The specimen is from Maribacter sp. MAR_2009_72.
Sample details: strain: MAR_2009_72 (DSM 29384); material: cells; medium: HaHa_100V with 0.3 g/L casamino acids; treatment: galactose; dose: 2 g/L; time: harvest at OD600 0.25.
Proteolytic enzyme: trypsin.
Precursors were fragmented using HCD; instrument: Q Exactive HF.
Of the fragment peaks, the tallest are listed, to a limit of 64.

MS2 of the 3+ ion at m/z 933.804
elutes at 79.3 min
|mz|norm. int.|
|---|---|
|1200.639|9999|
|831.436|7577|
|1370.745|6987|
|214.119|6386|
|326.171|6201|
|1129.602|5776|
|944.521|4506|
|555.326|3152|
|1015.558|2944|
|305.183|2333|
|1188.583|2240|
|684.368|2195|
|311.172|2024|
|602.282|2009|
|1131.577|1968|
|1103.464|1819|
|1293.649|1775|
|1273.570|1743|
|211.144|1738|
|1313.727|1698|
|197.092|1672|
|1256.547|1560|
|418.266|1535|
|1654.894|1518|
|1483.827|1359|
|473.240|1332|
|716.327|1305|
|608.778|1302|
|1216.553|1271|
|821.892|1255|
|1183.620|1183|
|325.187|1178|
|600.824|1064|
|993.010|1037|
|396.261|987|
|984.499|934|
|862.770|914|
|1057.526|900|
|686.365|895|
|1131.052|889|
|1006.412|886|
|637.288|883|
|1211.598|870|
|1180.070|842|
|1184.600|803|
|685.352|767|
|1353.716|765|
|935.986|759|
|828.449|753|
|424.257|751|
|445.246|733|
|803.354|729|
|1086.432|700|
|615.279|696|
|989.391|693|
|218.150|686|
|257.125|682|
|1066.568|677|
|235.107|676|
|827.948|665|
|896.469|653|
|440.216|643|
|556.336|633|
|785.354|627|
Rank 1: VNPIDFENSEGNLGIANALFEHLSAK
Match probability: 99%
Formula: C124H191N33O41; Calculated monoisotopic mass: 2798.3875 Da; Matched intensity: 80%; Bonds covered: 20 of 25; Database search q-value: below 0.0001; Neutral mass: 2798.390 Da; Residues whose order the peaks leave open: V1-N2, D5-F6, S9-E10, G11-N12, A25-K26
Peaks accounted for:
218.150	y2
305.183	y3
418.266	y4
555.326	y5
684.368	y6
831.436	y7
944.521	y8
1015.558	y9
1129.602	y10
1200.639	y11
600.824	y11++
1313.727	y12
1370.745	y13
1483.827	y14
1654.894	y16
827.948	y16++
935.986	y18++
993.010	y19++
1057.526	y20++
1188.583	y22++
1293.649	y24++
862.770	y24+++
214.119	b2
311.172	b3
424.257	b4
1183.620	y11-NH3
1353.716	y13-NH3
984.499	y19-NH3++
1180.070	y22-NH3++
197.092	b2-NH3
396.261	a4
211.144	PI internal
257.125	ANA internal
325.187	NPI internal
326.171	PID internal
440.216	NPID internal
473.240	PIDF internal
602.282	PIDFE internal
716.327	PIDFEN internal
828.449	y16++ M+1